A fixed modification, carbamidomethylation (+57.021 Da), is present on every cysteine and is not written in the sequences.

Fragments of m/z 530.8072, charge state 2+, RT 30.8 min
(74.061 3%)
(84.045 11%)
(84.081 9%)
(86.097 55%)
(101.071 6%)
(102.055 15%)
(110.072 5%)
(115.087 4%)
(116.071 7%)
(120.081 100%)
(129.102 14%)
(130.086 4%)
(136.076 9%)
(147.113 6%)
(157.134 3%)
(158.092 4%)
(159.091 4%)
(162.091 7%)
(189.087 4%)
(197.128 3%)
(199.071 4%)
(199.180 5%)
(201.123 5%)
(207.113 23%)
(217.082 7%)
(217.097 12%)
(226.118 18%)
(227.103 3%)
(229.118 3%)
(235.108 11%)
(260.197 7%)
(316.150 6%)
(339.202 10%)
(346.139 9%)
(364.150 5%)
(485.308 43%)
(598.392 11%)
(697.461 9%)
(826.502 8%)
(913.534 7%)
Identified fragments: 84.045: imm E-18, 84.081: imm K-17, 86.097: imm L/I, 101.071: imm Q, 102.055: imm E, 120.081: imm F, 129.102: y1-18, 130.086: y1-17, 147.113: y1, 189.087: internal SE-28, 199.071: internal SE-18, 201.123: internal EV-28, 207.113: a2, 217.082: internal SE, 217.097: b2-18, 226.118: internal PQ, 229.118: internal EV, 235.108: b2, 260.197: y2, 316.150: internal SEV, 339.202: internal LPQ, 346.139: b3-18, 364.150: b3, 485.308: y4, 598.392: y5, 697.461: y6, 826.502: y7, 913.534: y8
Leading candidate: FSEVLPQIK
Estimated probability: 99%
Alternative assignments: none close
Mods: none
Elemental formula: C50H81N11O14
Error: +3.2 ppm
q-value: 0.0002
Organism: Roseburia intestinalis
Measured neutral mass: 1059.600 Da

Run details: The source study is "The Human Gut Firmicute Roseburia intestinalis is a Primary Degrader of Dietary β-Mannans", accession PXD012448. The sample material stems from Roseburia intestinalis L1-82. Protease for the digest: trypsin. Acquired on Q Exactive with HCD.